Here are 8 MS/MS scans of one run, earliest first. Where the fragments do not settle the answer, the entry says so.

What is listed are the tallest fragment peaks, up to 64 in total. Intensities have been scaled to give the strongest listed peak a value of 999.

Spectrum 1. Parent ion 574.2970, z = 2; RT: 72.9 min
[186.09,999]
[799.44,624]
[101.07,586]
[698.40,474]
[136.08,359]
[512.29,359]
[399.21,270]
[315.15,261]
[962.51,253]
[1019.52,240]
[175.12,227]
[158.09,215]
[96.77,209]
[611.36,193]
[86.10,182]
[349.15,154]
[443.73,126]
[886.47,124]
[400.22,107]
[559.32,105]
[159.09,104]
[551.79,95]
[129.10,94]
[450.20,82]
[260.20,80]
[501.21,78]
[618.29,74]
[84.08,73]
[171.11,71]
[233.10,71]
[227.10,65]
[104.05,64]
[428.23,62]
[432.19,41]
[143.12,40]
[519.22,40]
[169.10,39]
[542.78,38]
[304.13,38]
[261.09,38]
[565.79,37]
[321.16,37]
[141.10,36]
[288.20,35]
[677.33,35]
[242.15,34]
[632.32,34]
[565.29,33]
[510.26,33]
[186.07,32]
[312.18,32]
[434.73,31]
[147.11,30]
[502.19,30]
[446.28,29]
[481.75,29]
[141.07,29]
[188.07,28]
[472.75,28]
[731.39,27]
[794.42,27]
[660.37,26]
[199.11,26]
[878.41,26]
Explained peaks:
m/z 175.12: y1 +R
m/z 312.18: y2 +H
m/z 399.21: y3 +S
m/z 512.29: y4 +I
m/z 611.36: y5 +V
m/z 698.40: y6 +S
m/z 799.44: y7 +T
m/z 400.22: y7^2
m/z 962.51: y8 +Y
m/z 481.75: y8^2
m/z 1019.52: y9 +G
m/z 510.26: y9^2
m/z 186.09: b2 +(cam)-AG
m/z 349.15: b3 +Y
m/z 450.20: b4 +T
m/z 472.75: y8-H2O^2
m/z 432.19: b4-H2O
m/z 519.22: b5-H2O
m/z 618.29: b6-H2O
m/z 101.07: a1
m/z 158.09: a2
m/z 321.16: a3
m/z 565.29: precursor-H2O^2
m/z 565.79: precursor-NH3^2
m/z 86.10: imm(L/I)
m/z 136.08: imm(Y)
Plausible peptides:
1) (cam)-AGYTSVISHR [probable, 90%]
Molecular formula: C49H78N16O16
Matched intensity: 70%
Backbone bonds with an ion: 9 of 9

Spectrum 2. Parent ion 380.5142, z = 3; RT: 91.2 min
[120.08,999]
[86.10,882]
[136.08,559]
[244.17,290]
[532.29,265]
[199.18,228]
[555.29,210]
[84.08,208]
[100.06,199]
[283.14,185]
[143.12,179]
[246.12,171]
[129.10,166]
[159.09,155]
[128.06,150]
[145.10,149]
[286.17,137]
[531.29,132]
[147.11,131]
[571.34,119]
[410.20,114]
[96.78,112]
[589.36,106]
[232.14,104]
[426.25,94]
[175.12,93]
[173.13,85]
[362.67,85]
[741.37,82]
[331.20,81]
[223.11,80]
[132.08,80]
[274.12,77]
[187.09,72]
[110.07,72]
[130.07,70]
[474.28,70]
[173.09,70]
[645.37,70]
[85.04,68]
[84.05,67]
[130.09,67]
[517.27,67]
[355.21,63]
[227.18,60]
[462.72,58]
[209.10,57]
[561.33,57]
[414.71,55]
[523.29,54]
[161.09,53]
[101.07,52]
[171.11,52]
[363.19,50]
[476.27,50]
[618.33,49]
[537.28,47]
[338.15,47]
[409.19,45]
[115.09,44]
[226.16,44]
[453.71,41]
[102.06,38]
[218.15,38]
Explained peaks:
m/z 147.11: y1 +K
m/z 218.15: y2 +A
m/z 355.21: y3 +H
m/z 426.25: y4 +A
m/z 555.29: y5 +E
m/z 741.37: y6 +W
m/z 414.71: y7^2 +S
m/z 129.10: y1-H2O
m/z 130.09: y1-NH3
m/z 537.28: y5-H2O
m/z 362.67: y6-NH3^2
m/z 283.14: a2
m/z 338.15: internal EAH
m/z 409.19: internal EAHA
m/z 84.05: imm(E-H2O)
m/z 84.08: imm(K-NH3)
m/z 102.06: imm(E)
m/z 110.07: imm(H)
m/z 120.08: imm(F)
m/z 136.08: imm(Y)
m/z 159.09: imm(W)
Plausible peptides:
1) FYSWEAHAK at M+1 [probable, 90%]
Molecular formula: C55H71N13O14
Matched intensity: 40%
Backbone bonds with an ion: 7 of 8

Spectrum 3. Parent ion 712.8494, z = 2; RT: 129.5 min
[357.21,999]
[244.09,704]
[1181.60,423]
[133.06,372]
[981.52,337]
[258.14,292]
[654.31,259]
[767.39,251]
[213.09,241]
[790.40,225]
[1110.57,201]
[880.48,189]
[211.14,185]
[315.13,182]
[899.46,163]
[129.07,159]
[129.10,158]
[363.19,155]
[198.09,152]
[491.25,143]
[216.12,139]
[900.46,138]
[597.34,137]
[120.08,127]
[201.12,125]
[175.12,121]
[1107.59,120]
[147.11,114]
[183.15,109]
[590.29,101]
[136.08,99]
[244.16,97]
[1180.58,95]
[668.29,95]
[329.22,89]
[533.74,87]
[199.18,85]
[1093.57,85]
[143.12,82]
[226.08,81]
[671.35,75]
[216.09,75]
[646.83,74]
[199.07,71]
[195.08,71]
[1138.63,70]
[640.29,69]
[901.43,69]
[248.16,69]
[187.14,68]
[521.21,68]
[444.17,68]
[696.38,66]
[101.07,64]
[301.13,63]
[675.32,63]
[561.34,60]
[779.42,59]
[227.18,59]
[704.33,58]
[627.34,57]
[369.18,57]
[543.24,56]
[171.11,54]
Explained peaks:
m/z 147.11: y1 +K
m/z 363.19: y3 +SE
m/z 491.25: y4 +Q
m/z 654.31: y5 +Y
m/z 767.39: y6 +I
m/z 880.48: y7 +L
m/z 981.52: y8 +T
m/z 1110.57: y9 +E
m/z 1181.60: y10 +A
m/z 244.09: b2 +N(deam)Q
m/z 315.13: b3 +A
m/z 444.17: b4 +E
m/z 129.10: y1-H2O
m/z 258.14: y2-H2O
m/z 226.08: b2-H2O
m/z 640.29: b6-H2O
m/z 704.33: precursor-NH3^2
m/z 101.07: imm(Q)
m/z 136.08: imm(Y)
Plausible peptides:
1) N(deam)QAETLIYQSEK [likely, 80%]
2) NQ(deam)AETLIYQSEK [unlikely, 20%]
Localization is not certain.

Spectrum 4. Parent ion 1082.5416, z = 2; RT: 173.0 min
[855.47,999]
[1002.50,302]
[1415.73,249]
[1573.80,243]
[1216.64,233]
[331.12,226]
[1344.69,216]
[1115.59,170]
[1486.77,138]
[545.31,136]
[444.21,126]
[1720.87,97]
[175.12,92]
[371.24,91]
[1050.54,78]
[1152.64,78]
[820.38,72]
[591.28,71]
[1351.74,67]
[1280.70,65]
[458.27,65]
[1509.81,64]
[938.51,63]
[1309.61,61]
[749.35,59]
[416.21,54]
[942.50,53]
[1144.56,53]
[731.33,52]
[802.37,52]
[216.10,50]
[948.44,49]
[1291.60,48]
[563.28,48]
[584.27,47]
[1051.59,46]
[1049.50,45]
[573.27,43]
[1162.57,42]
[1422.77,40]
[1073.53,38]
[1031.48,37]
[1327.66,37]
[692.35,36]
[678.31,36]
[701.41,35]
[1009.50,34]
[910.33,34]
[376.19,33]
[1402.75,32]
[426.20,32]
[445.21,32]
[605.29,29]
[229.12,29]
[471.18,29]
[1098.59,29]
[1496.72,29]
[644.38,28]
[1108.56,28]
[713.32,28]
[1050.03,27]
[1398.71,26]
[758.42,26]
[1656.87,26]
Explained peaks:
m/z 175.12: y1 +R
m/z 371.24: y3 +PV
m/z 458.27: y4 +S
m/z 545.31: y5 +S
m/z 758.42: y8 +GGV
m/z 855.47: y9 +P
m/z 1002.50: y10 +M(ox)
m/z 1115.59: y11 +L
m/z 1216.64: y12 +T
m/z 1344.69: y13 +Q
m/z 1415.73: y14 +A
m/z 1486.77: y15 +A
m/z 938.51: y10-CH4SO
m/z 1051.59: y11-CH4SO
m/z 1152.64: y12-CH4SO
m/z 1280.70: y13-CH4SO
m/z 1327.66: y13-NH3
m/z 1351.74: y14-CH4SO
m/z 1398.71: y14-NH3
m/z 1422.77: y15-CH4SO
m/z 1144.56: b11-NH3
m/z 1291.60: b12-NH3
m/z 1073.53: precursor-NH3^2
Plausible peptides:
1) SEEIFAAAQTLM(ox)PGGVSSPVR at M+1 [confident, 99%]
Molecular formula: C93H151N25O32S
Matched intensity: 59%
Backbone bonds with an ion: 12 of 20

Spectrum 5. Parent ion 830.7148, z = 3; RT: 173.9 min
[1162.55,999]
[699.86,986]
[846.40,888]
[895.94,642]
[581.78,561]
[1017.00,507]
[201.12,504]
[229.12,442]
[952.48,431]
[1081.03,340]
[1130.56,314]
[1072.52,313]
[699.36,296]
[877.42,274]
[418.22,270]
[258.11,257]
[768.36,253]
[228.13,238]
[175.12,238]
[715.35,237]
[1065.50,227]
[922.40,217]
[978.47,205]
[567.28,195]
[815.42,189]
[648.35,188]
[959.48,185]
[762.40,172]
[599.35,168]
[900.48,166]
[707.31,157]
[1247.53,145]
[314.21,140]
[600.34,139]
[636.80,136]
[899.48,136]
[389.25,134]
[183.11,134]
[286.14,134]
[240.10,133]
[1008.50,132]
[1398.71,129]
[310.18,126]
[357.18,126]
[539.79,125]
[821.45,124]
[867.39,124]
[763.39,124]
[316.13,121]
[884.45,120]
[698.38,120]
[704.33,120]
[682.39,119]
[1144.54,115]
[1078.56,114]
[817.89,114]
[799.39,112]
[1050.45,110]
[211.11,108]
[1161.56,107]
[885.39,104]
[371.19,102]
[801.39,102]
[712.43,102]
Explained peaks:
m/z 175.12: y1 +R
m/z 389.25: y3 +TI
m/z 648.35: y5 +C(cam)V
m/z 762.40: y6 +N
m/z 877.42: y7 +N(deam)
m/z 978.47: y8 +T
m/z 1065.50: y9 +S
m/z 1162.55: y10 +P
m/z 581.78: y10^2
m/z 885.39: b8
m/z 1144.54: y10-H2O
m/z 636.80: y11-H2O^2
m/z 704.33: b7-H2O
m/z 867.39: b8-H2O
m/z 286.14: internal PST
m/z 314.21: internal VTI
Plausible peptides:
1) LADSSFTYWEQPSTN(deam)NC(cam)VTIR [possible, 60%]
2) LADSSFTYWEQPSTNN(deam)C(cam)VTIR [unlikely, 30%]
Localization is not certain.

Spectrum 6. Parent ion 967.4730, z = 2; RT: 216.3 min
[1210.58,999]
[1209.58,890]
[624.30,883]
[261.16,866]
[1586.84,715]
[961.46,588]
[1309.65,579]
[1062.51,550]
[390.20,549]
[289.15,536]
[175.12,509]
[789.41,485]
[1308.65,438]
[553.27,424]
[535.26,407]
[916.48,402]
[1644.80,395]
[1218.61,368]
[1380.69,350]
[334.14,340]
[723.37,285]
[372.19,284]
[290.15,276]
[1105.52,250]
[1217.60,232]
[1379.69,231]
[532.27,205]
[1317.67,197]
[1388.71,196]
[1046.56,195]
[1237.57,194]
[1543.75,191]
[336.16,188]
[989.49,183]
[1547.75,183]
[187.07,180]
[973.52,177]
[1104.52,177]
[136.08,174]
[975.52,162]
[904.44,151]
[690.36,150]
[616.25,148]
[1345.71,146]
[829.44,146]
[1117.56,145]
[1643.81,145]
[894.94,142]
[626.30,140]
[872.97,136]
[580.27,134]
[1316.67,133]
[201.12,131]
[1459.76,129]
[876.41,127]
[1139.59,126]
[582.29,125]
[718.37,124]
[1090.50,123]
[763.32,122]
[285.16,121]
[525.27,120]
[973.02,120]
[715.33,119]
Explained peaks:
m/z 175.12: y1 +R
m/z 290.15: y2 +D
m/z 532.27: y4 +LE
m/z 718.37: y6 +SV
m/z 789.41: y7 +A
m/z 904.44: y8 +D
m/z 961.46: y9 +G
m/z 1062.51: y10 +T
m/z 1209.58: y11 +F
m/z 336.16: internal TYA
m/z 136.08: imm(Y)
m/z 1210.58: y11 13C
Plausible peptides:
1) YITYAIFTGDASVLEDR [probable, 90%]
Molecular formula: C88H132N20O29
Matched intensity: 28%
Backbone bonds with an ion: 9 of 16

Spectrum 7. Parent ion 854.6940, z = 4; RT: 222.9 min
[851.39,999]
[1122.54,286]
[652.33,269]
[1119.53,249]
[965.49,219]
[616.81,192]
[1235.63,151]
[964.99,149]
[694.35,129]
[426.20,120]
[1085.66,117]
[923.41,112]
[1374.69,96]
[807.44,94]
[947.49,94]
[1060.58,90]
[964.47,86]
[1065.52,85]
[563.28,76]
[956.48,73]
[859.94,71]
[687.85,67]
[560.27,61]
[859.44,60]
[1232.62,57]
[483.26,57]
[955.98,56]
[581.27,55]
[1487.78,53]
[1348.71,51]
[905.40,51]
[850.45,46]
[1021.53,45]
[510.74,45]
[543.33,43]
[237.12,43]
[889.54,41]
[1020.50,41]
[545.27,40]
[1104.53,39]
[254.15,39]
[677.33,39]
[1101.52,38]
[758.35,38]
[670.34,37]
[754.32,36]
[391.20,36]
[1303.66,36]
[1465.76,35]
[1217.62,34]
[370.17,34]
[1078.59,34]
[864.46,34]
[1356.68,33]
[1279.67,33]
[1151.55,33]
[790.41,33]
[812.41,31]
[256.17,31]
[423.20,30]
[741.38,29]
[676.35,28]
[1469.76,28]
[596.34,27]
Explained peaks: -
Plausible peptides: not identified

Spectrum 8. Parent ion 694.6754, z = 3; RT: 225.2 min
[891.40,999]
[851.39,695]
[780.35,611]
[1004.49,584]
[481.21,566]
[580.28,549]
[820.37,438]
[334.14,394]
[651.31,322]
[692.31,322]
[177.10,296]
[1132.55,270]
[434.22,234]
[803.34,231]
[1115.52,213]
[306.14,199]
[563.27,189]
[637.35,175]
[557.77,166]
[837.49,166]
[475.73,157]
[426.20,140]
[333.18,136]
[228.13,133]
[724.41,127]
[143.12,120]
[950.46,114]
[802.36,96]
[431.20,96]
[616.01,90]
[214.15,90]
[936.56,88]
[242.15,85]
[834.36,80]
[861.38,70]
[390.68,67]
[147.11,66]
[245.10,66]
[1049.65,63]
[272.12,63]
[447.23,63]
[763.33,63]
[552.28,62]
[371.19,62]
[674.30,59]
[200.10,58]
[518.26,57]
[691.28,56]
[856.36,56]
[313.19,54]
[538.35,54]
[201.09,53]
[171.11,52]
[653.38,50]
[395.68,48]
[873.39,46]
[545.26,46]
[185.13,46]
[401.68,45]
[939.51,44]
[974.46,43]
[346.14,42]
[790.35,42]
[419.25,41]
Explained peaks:
m/z 147.11: y1 +K
m/z 333.18: y3 +GE
m/z 434.22: y4 +T
m/z 563.27: y5 +E
m/z 692.31: y6 +E
m/z 820.37: y7 +Q
m/z 891.40: y8 +A
m/z 1004.49: y9 +L
m/z 1132.55: y10 +Q
m/z 334.14: b2 +(cam)-FE
m/z 481.21: b3 +F
m/z 580.28: b4 +V
m/z 651.31: b5 +A
m/z 780.35: b6 +E
m/z 851.39: b7 +A
m/z 950.46: b8 +V
m/z 545.26: y5-H2O
m/z 674.30: y6-H2O
m/z 802.36: y7-H2O
m/z 803.34: y7-NH3
m/z 401.68: y7-H2O^2
m/z 873.39: y8-H2O
m/z 1115.52: y10-NH3
m/z 557.77: y10-H2O^2
m/z 177.10: a1
m/z 306.14: a2
m/z 552.28: a4
m/z 143.12: internal VA-CO
m/z 171.11: internal VA
m/z 185.13: internal LA
m/z 200.10: internal AQ
m/z 201.09: internal AE
m/z 214.15: internal QL-CO
m/z 228.13: internal VQ
m/z 242.15: internal QL
m/z 272.12: internal AEA
m/z 313.19: internal QLA
m/z 371.19: internal VAEA
m/z 447.23: internal EFVA
Plausible peptides:
1) (cam)-FEFVAEAVQLAQEETGEK [likely, 70%]
2) another sequence or form [unlikely, 30%]

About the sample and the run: Enzyme: trypsin. Acquisition details: instrument Q Exactive, fragmentation HCD.